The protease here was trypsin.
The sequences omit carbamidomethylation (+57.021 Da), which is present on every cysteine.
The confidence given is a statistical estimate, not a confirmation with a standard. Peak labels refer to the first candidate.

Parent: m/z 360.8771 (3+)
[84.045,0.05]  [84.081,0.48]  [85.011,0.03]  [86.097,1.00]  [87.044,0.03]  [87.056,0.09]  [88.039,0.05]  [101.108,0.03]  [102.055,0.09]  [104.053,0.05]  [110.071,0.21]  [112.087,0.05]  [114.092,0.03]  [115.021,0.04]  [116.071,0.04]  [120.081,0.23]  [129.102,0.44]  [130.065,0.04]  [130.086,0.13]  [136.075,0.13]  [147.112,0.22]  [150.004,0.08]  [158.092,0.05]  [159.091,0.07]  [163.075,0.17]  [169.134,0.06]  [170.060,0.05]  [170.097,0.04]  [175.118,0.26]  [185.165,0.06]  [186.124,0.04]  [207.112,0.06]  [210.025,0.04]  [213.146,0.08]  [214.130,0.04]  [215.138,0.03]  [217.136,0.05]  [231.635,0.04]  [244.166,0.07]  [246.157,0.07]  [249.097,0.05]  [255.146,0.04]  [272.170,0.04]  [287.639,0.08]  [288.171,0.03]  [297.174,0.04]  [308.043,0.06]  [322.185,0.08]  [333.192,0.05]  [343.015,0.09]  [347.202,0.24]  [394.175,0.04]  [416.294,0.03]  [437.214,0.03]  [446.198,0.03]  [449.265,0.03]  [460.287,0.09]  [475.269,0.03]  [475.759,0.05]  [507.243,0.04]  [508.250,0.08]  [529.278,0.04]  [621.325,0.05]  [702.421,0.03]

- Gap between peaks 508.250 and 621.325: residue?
  Spacing 113.075 -> leucine or isoleucine (L/I), residue mass 113.084.

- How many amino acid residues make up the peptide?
  The peptide has 9 residues.

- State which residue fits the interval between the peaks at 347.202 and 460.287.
  The observed gap, 113.085, agrees with the residue mass of leucine or isoleucine (L/I), 113.084.

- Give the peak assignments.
  175.12 is y1 +R, 246.16 is y2 +A, 347.20 is y3 +T, 460.29 is y4 +I, 702.42 is y6 +EL, 508.25 is b4, 621.33 is b5 +L, 158.09 is y1-NH3, 475.27 is y8-H2O++, 475.76 is y8-NH3++, 84.05 is imm E-H2O, 86.10 is imm L/I, 102.06 is imm E, 110.07 is imm H, 112.09 is imm R-NH3

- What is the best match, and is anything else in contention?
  {"LQHELITAR": "99%"}

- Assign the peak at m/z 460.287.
  You are looking at y4 at m/z 460.287, which corresponds to the last 4 residues (ITAR), charge 1+.